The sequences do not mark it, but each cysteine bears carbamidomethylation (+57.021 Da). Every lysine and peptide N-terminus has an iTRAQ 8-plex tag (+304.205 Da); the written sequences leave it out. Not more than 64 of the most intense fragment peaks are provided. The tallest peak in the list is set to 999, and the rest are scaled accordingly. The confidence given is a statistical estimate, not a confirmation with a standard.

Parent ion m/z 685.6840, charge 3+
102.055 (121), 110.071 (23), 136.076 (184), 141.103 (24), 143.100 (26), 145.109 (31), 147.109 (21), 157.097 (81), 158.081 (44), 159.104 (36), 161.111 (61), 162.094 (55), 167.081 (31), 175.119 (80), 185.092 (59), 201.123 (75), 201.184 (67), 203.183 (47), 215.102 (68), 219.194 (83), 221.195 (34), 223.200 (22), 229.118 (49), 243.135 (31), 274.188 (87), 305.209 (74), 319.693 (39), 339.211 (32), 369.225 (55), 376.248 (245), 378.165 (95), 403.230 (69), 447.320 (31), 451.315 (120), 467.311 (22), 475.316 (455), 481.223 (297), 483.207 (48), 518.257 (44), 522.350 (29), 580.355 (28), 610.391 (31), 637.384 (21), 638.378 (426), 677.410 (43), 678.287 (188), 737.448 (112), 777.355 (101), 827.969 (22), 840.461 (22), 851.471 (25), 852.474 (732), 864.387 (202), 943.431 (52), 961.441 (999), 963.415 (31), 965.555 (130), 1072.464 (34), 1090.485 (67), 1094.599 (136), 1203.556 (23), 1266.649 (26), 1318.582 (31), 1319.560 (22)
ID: AVYVDLEPSVCDEVR (0.99)
Mods: only the fixed ones; Elemental formula: C82[13C]7H143N22[15N]O30S; Calculated mass: 2054.0297 Da; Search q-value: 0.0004; Source protein: Tubulin alpha chain (Q5G916); Stretches of unproven order: none
Labelled peaks: 102.055 [Imm-E] | 136.076 [Imm-Y] | 157.097 [internal-PS-CO] | 167.081 [internal-PS-H2O] | 175.119 [y1] | 185.092 [internal-PS] | 201.123 [internal-DL-CO] | 215.102 [internal-VD] | 229.118 [internal-DL] | 243.135 [internal-LE] | 274.188 [y2] | 376.248 [b1] | 378.165 [internal-YVD] | 403.230 [y3] | 447.320 [a2] | 475.316 [b2] | 481.223 [y8++] | 518.257 [y4] | 610.391 [a3] | 638.378 [b3] | 678.287 [y5] | 737.448 [b4] | 777.355 [y6] | 852.474 [b5] | 864.387 [y7] | 943.431 [y8-H2O] | 961.441 [y8] | 965.555 [b6] | 1072.464 [y9-H2O] | 1090.485 [y9] | 1094.599 [b7] | 1203.556 [y10] | 1318.582 [y11]

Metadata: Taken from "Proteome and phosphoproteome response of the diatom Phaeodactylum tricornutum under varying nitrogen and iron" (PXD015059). Sample origin: Phaeodactylum tricornutum. Conditions of this sample: material: cells. Proteins were proteolysed with trypsin. Acquisition instrument: LTQ Orbitrap Velos.